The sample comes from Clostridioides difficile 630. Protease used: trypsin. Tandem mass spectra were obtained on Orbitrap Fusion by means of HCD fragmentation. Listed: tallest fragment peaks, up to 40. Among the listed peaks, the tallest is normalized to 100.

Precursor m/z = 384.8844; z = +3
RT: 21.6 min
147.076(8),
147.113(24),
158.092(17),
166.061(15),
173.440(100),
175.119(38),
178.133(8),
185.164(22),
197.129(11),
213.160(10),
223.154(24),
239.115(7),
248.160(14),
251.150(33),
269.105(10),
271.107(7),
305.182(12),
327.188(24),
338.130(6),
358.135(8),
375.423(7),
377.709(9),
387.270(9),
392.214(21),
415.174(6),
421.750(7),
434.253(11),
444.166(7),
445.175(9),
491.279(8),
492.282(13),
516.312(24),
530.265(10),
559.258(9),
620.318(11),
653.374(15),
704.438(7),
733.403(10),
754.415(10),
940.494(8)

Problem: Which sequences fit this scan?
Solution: IVADTHEVLR - almost certain

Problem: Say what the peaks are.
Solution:
175.119,y1
387.270,y3
516.312,y4
653.374,y5
327.188,y5^2
754.415,y6
377.709,y6^2
940.494,y8
213.160,b2
158.092,y1-17
185.164,a2